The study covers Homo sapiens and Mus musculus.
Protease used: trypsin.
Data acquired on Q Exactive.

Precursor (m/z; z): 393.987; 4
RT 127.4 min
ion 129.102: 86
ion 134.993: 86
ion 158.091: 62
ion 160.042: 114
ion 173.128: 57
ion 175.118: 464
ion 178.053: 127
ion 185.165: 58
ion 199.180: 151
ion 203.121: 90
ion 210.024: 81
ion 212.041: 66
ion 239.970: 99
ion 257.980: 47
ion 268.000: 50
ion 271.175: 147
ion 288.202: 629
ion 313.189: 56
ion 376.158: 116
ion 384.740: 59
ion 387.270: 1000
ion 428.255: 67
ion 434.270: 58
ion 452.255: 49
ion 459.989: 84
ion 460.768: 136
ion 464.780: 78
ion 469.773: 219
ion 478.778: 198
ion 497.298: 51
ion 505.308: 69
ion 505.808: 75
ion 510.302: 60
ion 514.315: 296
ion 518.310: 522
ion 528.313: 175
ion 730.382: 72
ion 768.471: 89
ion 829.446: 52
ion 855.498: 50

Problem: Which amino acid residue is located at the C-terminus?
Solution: R (arginine).

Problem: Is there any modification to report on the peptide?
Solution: Modifications to report: none.

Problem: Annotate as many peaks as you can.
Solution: y1 175.118; y2 288.202; y3 387.270; y4 518.310; b6 768.471; b6^2 384.740; b7 855.498; b7^2 428.255; b8^2 478.778; b9^2 528.313; y1-17 158.091; y2-17 271.175; b8-18^2 469.773; a2 199.180

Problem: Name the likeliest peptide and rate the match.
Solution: LLRKQESTVMVLR - very high, 99%

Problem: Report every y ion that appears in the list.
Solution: y1, y2, y3 and y4.

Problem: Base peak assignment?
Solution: m/z 387.270 is assigned as y3, that is, the last 3 residues (VLR), charge 1+.

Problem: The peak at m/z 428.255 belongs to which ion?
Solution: m/z 428.255 = b7^2; the first 7 residues (LLRKQES), charge 2+.